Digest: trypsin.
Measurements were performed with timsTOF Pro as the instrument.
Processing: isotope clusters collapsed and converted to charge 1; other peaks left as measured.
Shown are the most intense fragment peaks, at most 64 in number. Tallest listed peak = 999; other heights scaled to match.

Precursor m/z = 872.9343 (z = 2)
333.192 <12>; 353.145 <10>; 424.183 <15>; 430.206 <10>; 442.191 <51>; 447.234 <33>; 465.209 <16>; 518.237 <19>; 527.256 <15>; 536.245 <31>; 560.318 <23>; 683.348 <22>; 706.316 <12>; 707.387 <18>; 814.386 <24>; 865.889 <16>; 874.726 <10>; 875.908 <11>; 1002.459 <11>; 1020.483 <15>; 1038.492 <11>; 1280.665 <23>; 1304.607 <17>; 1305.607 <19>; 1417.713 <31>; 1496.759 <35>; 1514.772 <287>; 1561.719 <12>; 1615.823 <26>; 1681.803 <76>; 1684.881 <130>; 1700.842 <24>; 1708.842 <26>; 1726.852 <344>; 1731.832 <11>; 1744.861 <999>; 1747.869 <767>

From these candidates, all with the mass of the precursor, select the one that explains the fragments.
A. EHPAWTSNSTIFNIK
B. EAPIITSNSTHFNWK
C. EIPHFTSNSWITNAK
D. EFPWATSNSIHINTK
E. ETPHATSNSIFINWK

Candidate E. Matching b and y ions: 1 for A, 3 for B, 1 for C, 1 for D and 11 for E.

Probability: 0.99
Fragment annotation:
- 1744.861: parent
- 1514.772: y13
- 1496.759: y13-18
- 447.234: y3
- 536.245: b5
- 1417.713: y12
- 1615.823: y14
- 560.318: y4
- 1280.665: y11
- 518.237: b5-18
- 707.387: y5
- 465.209: b4
- 1020.483: b10-18
- 706.316: b7-18
- 333.192: y2
- 1038.492: b10
- 430.206: y3-17